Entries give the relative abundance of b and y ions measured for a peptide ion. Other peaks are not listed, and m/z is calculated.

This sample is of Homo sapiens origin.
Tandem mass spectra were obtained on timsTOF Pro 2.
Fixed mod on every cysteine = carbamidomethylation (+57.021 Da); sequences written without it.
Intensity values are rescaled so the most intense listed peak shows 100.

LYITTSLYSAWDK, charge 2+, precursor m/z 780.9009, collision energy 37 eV
277.155[100] <b2>
390.239[14] <b3>
448.219[13] <y3>
491.286[36] <b4>
679.366[8] <b6>
769.352[46] <y6>
792.450[16] <b7>
882.436[6] <y7>
969.468[26] <y8>
1070.515[24] <y9>
1171.563[32] <y10>
1284.647[14] <y11>

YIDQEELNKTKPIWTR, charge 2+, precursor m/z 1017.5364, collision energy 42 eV
392.182[95] <b3>
649.283[52] <b5>
672.383[74] <y5>
800.478[82] <y6>
901.525[92] <y7>
1143.663[100] <y9>
1234.595[69] <b10>

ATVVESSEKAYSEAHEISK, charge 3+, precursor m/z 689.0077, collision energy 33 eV
234.145[24] <y2>
272.160[34] <b3>
371.229[7] <b4>
407.209[58] <y7(2+)>
476.271[35] <y4>
500.271[21] <b5>
532.256[51] <y9(2+)>
567.775[36] <y10(2+)>
587.304[19] <b6>
613.330[62] <y5>
626.806[65] <b12(2+)>
674.336[29] <b7>
684.367[53] <y6>
726.846[30] <b14(2+)>
739.860[40] <y13(2+)>
783.376[51] <y14(2+)>
813.410[27] <y7>
847.897[75] <y15(2+)>
897.431[100] <y16(2+)>
900.442[38] <y8>
916.439[20] <b17(2+)>
931.473[32] <b9>
946.965[53] <y17(2+)>
959.955[24] <b18(2+)>
1002.510[17] <b10>
1063.505[25] <y9>
1134.543[42] <y10>
1165.573[14] <b11>
1262.638[34] <y11>

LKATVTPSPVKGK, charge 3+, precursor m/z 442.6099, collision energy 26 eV
242.186[23] <b2>
264.679[32] <y5(2+)>
307.697[13] <b6(2+)>
313.223[4] <b3>
332.229[20] <y3>
356.224[14] <b7(2+)>
356.721[15] <y7(2+)>
407.245[22] <y8(2+)>
414.271[10] <b4>
431.298[19] <y4>
448.266[10] <b9(2+)>
507.303[9] <y10(2+)>
513.340[14] <b5>
528.350[93] <y5>
542.822[11] <y11(2+)>
606.869[24] <y12(2+)>
614.387[47] <b6>
615.382[33] <y6>
711.440[8] <b7>
712.435[100] <y7>
798.472[12] <b8>
813.483[11] <y8>
895.525[9] <b9>
912.551[11] <y9>

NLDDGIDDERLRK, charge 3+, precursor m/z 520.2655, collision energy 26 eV
228.134[21] <b2>
303.214[18] <y2>
351.224[21] <y5(2+)>
408.738[21] <y6(2+)>
458.188[11] <b4>
466.251[17] <y7(2+)>
522.793[18] <y8(2+)>
551.304[22] <y9(2+)>
572.399[15] <y4>
608.818[19] <y10(2+)>
666.331[100] <y11(2+)>
701.442[18] <y5>
722.873[19] <y12(2+)>

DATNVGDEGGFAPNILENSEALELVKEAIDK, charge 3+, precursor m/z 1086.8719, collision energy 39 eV
402.162[45] <b4>
501.230[47] <b5>
673.279[65] <b7>
779.920[100] <y14(2+)>
802.321[45] <b8>
844.441[65] <y15(2+)>
859.343[49] <b9>
916.364[22] <b10>
1063.073[86] <y19(2+)>
1098.592[23] <y20(2+)>
1134.470[35] <b12>
1200.636[37] <y22(2+)>
1228.715[41] <y11>
1229.147[21] <y23(2+)>
1351.182[31] <y25(2+)>
1379.693[40] <y26(2+)>

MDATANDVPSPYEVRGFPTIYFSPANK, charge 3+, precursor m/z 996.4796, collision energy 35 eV
247.075[46] <b2>
318.112[30] <b3>
419.159[59] <b4>
429.246[23] <y4>
490.197[49] <b5>
604.240[46] <b6>
719.266[100] <b7>
818.335[38] <b8>
826.409[44] <y7>
863.452[54] <y15(2+)>
915.388[49] <b9>
925.923[65] <b17(2+)>
993.510[62] <y17(2+)>
1002.420[51] <b10>
1085.552[58] <y19(2+)>
1135.086[57] <y20(2+)>
1192.600[63] <y21(2+)>
1249.621[43] <y22(2+)>
1285.140[45] <y23(2+)>

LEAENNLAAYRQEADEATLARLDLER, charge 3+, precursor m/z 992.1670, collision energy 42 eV
417.246[100] <y3>
557.257[29] <b5>
579.336[61] <y10(2+)>
643.857[81] <y11(2+)>
645.357[73] <y5>
671.299[60] <b6>
701.370[76] <y12(2+)>
787.384[76] <b14(2+)>
801.458[12] <y6>
855.421[56] <b8>
1087.522[13] <b20(2+)>
1279.628[14] <b23(2+)>

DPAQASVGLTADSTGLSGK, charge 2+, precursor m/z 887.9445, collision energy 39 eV
284.124[33] <b3>
291.166[96] <y3>
412.183[95] <b4>
461.272[59] <y5>
483.220[46] <b5>
562.320[61] <y6>
570.252[88] <b6>
649.352[58] <y7>
669.320[70] <b7>
726.342[61] <b8>
764.378[28] <y8>
835.416[73] <y9>
839.426[89] <b9>
936.463[100] <y10>
940.473[25] <b10>
1049.547[25] <y11>
1106.569[81] <y12>
1205.637[31] <y13>
1292.669[49] <y14>
1363.706[70] <y15>